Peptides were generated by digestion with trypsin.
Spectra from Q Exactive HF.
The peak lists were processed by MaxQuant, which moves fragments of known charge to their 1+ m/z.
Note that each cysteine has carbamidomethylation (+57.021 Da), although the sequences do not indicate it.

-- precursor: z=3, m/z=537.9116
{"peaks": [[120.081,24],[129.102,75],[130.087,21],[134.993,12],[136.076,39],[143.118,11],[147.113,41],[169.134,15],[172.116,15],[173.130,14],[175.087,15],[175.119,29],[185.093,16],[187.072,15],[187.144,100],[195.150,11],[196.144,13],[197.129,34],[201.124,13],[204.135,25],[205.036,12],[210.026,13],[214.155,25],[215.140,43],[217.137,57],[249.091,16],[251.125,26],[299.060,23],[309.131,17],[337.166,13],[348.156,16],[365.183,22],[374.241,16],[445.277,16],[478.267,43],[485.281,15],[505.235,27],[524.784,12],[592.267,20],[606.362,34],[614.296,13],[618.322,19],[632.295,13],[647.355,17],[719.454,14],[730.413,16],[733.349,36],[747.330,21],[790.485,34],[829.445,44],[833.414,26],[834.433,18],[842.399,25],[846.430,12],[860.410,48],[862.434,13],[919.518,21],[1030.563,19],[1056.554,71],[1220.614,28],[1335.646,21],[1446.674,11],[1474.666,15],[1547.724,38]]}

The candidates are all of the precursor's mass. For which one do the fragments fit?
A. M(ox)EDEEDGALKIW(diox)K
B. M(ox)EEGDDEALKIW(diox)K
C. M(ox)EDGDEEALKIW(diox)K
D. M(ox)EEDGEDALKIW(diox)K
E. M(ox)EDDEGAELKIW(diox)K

C, that is, M(ox)EDGDEEALKIW(diox)K. Matched ions (b and y): 8 for A, 8 for B, 10 for C, 7 for D and 8 for E.

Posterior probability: 90%
Assignments:
y1-H2O	129.102
y3	478.267
y1	147.113
y6	790.485
y4	606.362
y10	1220.614
y2	365.183
y1-NH3	130.087
y11	1335.646
y7	919.518
y8-H2O	1030.563
a2	249.091
y2-NH3	348.156
y5	719.454
y8++	524.784
y12-H2O	1446.674